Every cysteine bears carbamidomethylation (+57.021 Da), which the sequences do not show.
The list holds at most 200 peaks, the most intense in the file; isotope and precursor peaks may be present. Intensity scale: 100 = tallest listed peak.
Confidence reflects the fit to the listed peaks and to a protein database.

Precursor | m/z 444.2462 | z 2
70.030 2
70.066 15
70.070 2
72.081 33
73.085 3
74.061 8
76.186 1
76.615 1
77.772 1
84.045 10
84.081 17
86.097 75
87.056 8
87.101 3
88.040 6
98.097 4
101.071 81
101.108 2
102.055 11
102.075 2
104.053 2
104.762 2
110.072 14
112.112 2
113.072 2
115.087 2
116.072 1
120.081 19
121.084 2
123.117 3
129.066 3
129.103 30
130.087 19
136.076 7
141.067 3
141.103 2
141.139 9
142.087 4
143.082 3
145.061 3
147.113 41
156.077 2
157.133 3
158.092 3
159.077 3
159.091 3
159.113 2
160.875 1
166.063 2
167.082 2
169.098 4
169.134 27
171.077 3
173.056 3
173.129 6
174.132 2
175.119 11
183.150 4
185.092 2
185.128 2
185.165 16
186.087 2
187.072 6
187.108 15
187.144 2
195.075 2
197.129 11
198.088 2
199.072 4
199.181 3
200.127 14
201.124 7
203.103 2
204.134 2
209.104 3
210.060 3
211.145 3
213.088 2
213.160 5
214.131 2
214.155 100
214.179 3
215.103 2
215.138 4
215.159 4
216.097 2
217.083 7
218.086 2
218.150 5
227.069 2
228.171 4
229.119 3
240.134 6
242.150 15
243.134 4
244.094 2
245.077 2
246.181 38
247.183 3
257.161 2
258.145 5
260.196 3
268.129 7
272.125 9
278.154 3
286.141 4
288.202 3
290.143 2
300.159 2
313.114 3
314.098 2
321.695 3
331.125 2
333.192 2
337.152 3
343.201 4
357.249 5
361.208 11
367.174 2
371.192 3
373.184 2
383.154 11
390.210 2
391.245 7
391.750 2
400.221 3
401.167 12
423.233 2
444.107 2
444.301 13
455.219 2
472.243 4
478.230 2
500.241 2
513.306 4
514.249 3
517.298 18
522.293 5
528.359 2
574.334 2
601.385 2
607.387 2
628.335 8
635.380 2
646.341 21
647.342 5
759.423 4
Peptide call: QIEEQIK
P(correct): 90%
Mods: none
Precursor mass error: +2.1 ppm
Matched intensity: 45%
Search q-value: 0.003
Precursor neutral mass: 886.478 Da
Order not fixed by the main ion series: none
Annotated peaks: 147.113 y1 | 260.196 y2 | 517.298 y4 | 646.341 y5 | 759.423 y6 | 242.150 b2 | 371.192 b3 | 500.241 b4 | 129.103 y1-18 | 130.087 y1-17 | 628.335 y5-18 | 101.071 a1 | 214.155 a2 | 343.201 a3 | 472.243 a4 | 215.138 IE-28 internal | 243.134 IE internal | 84.045 immonium E-18 | 84.081 immonium K-17 | 86.097 immonium L/I | 101.108 immonium K | 102.055 immonium E | 87.101 immonium L/I isotope | 102.075 a1 isotope | 647.342 y5 isotope

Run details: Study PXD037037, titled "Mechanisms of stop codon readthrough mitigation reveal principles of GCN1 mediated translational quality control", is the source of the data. Species listed for the study: Caenorhabditis elegans and Homo sapiens. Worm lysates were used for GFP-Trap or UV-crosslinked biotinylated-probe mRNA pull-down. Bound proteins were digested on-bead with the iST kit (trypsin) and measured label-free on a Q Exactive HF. Digestion was done with trypsin. Instrument: Q Exactive HF, HCD.